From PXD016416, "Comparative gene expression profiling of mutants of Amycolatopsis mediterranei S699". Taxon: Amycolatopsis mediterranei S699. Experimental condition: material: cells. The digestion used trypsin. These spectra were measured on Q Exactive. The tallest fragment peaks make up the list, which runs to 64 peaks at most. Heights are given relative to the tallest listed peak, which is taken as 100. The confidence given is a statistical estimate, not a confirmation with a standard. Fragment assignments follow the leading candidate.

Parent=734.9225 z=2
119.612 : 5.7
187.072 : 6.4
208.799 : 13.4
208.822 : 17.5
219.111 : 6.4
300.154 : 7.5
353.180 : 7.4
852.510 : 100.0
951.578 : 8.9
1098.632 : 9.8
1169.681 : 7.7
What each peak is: 187.072 = b2; 219.111 = int(AF); 300.154 = b3; 353.180 = b4-H2O; 852.510 = y7; 951.578 = y8; 1098.632 = y9; 1169.681 = y10
Hits: {"EGIAFVPWLPIAR": 0.90}
Modifications: none
Precursor error: +4.5 ppm
Matched intensity: 81%
Bonds covered: 5 of 12
Precursor neutral mass: 1467.830 Da
Order taken from the database: E1-G2, P7-R13